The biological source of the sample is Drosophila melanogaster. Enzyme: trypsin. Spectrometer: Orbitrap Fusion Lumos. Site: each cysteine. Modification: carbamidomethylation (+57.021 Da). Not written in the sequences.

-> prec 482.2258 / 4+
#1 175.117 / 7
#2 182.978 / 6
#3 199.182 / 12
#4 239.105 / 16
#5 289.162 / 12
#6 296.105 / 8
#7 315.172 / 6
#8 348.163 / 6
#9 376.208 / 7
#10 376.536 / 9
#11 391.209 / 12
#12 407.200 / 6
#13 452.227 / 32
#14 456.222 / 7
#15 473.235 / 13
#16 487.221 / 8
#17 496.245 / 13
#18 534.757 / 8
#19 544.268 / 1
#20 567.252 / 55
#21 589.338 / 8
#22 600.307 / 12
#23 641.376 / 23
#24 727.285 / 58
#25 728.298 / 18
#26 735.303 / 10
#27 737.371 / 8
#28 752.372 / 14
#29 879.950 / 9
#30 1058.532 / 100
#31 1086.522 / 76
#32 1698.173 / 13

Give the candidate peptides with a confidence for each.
{"DKEHGKDYLLCDYNR": 0.99}

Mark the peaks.
175.117 y1 | 289.162 y2 | 452.227 y3 | 727.285 y5 | 567.252 b5 | 487.221 b8++ | 1086.522 b9 | 600.307 b10++ | 534.757 b9-H2O++ | 1058.532 a9

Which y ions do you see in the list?
y1, y2, y3 and y5.

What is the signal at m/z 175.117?
Peak m/z 175.117 -> y1: the last residue (R), charge 1+.